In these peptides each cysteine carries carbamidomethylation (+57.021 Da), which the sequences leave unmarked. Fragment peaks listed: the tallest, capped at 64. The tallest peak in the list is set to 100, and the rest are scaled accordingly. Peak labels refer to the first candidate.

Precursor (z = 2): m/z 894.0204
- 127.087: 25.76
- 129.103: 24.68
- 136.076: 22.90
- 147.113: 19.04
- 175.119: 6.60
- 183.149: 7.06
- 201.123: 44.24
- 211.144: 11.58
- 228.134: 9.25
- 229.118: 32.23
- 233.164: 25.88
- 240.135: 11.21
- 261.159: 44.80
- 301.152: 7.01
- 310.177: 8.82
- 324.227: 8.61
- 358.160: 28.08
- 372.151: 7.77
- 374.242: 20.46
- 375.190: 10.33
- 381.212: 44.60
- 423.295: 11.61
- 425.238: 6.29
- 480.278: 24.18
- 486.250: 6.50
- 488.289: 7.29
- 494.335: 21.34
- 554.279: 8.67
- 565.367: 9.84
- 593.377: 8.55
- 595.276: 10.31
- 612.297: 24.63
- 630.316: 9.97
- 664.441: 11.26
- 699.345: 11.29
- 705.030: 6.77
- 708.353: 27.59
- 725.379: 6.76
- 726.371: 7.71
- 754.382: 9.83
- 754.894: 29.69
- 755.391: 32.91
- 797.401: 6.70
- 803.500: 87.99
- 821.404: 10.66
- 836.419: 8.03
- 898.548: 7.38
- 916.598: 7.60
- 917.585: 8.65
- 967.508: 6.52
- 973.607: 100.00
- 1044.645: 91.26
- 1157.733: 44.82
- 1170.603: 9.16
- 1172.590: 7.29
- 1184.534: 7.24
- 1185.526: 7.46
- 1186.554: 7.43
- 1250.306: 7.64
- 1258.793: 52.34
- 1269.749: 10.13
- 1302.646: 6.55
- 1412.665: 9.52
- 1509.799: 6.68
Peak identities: y1 +K at 147.11 | y2 +Y at 310.18 | y3 +A at 381.21 | y4 +V at 480.28 | y5 +L at 593.38 | y7 +PL at 803.50 | y8 +L at 916.60 | y9 +G at 973.61 | y10 +A at 1044.65 | y11 +L at 1157.73 | y12 +T at 1258.79 | b2 +DL at 229.12 | b3 +E at 358.16 | b5 +K(carb)T at 630.32 | y1-H2O at 129.10 | b5-H2O at 612.30 | b6-H2O at 725.38 | b6-NH3 at 726.37 | b7-NH3 at 797.40 | b9-NH3 at 967.51 | a2 at 201.12 | internal LP-CO at 183.15 | internal LP at 211.14 | internal EK(carb) at 301.15 | internal LPL at 324.23 | internal PLLV at 423.30 | internal PLLVA at 494.34 | Imm-Y at 136.08
Ranking:
* DLEK(carb)TLAGLPLLVAYK (strong, 95%)
Precursor mass error: +1.2 ppm
Intensity explained: 63%
Taxon: Homo sapiens
Precursor neutral mass: 1786.026 Da
Order not fixed by the main ion series: D1-L2, P10-L11

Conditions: The sample originates from Homo sapiens. Recorded for this sample: strain: LoVo. Enzymatic digestion was performed using trypsin. Fragmentation technique: HCD.